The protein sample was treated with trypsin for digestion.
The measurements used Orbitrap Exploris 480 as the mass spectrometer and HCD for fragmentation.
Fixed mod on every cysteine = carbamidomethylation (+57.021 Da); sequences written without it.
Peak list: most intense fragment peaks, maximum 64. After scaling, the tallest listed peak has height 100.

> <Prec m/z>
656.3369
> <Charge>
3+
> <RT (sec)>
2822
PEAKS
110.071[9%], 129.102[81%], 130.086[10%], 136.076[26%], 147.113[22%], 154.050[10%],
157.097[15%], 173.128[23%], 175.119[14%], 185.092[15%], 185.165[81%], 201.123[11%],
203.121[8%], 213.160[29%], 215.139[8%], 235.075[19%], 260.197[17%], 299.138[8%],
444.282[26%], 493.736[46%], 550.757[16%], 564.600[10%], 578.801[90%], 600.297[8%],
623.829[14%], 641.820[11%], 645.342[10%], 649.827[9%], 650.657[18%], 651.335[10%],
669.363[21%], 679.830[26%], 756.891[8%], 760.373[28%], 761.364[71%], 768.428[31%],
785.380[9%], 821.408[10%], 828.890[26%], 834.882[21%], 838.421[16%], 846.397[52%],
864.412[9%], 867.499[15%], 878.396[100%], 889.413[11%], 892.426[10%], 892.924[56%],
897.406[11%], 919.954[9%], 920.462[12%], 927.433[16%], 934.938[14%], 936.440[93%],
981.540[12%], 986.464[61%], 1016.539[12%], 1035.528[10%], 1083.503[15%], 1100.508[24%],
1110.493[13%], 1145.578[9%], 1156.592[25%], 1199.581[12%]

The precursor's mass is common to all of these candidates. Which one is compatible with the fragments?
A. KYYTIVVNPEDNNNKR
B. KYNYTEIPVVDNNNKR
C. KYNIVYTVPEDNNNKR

A, namely KYYTIVVNPEDNNNKR.

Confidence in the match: 0.99
Interpreted peaks: y8 at 986.464; y8++ at 493.736; b6 at 768.428; y6 at 760.373; Y immonium at 136.076; y9 at 1100.508; b5 at 669.363; precursor-NH3+++ at 650.657; y9++ at 550.757; y14++ at 838.421; b7 at 867.499; y1 at 175.119; y10 at 1199.581; y15++ iso1 at 920.462; b8 at 981.540; y7 at 889.413; y5 at 645.342; y11++ at 649.827; y15++ at 919.954; y10++ at 600.297; y13++ at 756.891